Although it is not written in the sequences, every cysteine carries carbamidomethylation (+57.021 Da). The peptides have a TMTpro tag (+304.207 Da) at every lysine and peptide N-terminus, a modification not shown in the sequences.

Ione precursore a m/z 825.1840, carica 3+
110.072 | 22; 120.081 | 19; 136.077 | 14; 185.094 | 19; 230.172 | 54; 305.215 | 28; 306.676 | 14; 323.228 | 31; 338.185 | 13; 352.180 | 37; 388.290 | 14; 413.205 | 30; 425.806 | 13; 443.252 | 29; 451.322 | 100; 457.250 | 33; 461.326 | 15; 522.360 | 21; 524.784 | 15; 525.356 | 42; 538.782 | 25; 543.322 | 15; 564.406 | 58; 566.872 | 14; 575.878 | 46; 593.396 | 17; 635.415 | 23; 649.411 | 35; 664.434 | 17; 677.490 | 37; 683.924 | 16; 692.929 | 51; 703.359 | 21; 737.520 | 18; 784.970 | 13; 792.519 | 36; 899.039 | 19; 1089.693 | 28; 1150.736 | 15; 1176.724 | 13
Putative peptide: KLAQTFSPSIDILK
How sure: firm
Mods: only the fixed ones | Calculated mass: 2472.5137 Da | Explained intensity: 62% | Cleavages seen: 12 of 13 | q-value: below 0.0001 | Protein match: Threonine synthase-like 1 (Thnsl1, Q8BH55) | Protein positions: 555-568 | Organism: Mus musculus | Neutral mass: 2472.530 Da | Stretches of unproven order: P8-S9
Peak labels:
y1 451.322
y2 564.406
b7++ 692.929
b5++ 575.878
b4++ 525.356
y3 677.490
y4 792.519
b6++ 649.411
int. PSID 413.205
y7 1089.693
whole tag 305.215
Imm-F 120.081
int. SP 185.094
b11++ 899.039
b1 737.520
b7-H2O++ 683.924
b5 1150.736
b3++ 461.326
b5-H2O++ 566.872
b2++ 425.806
b9++ 784.970
y8 1176.724

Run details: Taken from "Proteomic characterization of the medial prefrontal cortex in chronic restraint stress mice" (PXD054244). Sample: Mus musculus. Sample conditions: material: medial prefrontal cortex. The proteins underwent trypsin digestion. MS used: Orbitrap Fusion Lumos.